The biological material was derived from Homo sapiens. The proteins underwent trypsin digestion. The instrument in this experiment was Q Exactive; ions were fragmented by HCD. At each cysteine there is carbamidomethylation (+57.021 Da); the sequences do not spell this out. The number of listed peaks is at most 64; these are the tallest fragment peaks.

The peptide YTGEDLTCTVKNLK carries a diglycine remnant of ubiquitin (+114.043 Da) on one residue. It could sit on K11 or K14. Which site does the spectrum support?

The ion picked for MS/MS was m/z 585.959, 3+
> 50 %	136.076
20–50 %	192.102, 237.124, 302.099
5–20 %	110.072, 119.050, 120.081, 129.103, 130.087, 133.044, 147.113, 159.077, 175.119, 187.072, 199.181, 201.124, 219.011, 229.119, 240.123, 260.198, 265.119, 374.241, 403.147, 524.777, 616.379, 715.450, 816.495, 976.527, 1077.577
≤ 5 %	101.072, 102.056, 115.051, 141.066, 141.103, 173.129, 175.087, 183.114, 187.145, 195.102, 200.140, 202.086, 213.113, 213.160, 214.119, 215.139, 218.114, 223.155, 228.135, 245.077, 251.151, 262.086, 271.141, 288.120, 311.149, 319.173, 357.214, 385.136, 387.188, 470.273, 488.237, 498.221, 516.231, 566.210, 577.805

When tested against y1 at 147.113 and y2 at 260.198, the placement at K11 holds and the placement at K14 does not. Position of the modification: K11. Written out: YTGEDLTCTVK(+114.04)NLK.

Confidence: very high, 99%
Fragment ions: 102.056: immonium E, 129.103: y1-H2O, 130.087: y1-NH3, 133.044: immonium C(cam), 136.076: immonium Y, 141.066: TG-H2O internal, 147.113: y1, 159.077: TG internal, 173.129: TV-CO internal, 183.114: TV-H2O internal, 187.072: GE internal, 187.145: LT-CO internal, 200.140: NL-CO internal, 201.124: TV internal, 215.139: LT internal, 228.135: NL internal, 229.119: DL internal, 237.124: a2, 245.077: ED internal, 260.198: y2, 262.086: TC internal, 265.119: b2, 288.120: TGE internal, 302.099: GED internal, 357.214: y3-NH3, 374.241: y3, 403.147: TGED internal, 470.273: K(+114.04)NL internal, 566.210: b5, 616.379: y4, 715.450: y5, 816.495: y6, 976.527: y7, 1077.577: y8